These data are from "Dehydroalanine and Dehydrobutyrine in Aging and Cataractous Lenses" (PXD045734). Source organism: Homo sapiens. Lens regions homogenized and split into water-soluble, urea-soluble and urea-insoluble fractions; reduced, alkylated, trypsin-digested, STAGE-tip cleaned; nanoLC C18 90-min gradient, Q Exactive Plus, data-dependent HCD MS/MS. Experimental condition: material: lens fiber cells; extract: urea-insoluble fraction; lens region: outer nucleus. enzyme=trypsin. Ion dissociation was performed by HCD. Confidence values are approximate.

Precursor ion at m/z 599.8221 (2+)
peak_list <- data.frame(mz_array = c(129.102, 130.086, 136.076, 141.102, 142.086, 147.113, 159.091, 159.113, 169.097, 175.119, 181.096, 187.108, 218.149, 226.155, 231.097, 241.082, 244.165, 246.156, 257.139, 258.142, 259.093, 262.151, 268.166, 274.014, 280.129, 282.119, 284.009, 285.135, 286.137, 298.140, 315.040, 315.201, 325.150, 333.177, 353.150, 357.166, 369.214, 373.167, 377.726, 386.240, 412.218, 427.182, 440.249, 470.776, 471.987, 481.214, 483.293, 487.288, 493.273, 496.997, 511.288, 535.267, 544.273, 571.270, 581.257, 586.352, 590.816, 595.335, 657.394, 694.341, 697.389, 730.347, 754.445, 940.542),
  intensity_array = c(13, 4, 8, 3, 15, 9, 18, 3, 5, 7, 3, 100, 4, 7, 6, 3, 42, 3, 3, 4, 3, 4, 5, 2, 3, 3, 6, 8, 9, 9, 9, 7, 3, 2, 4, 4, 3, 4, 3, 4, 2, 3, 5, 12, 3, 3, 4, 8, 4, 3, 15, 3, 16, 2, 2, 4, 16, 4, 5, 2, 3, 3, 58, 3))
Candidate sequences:
1) EEK(cm)PAVTAAPK 0.75
Labelled peaks:
ion	m/z
y(1)	147.113
y(2)	244.165
y(3)	315.201
y(4)	386.240
y(5)	487.288
y(6)	586.352
y(7)	657.394
y(8)	754.445
y(8)^2	377.726
y(9)	940.542
y(9)^2	470.776
b(2)	259.093
y(1)-18	129.102
y(1)-17	130.086
y(2)-18	226.155
y(4)-17	369.214
b(2)-18	241.082
b(3)-18	427.182
b(5)-18^2	298.140
b(6)-18	694.341
a(2)	231.097
parent-18^2	590.816
PAV internal	268.166
PAVTA internal	440.249
PAVTAA internal	511.288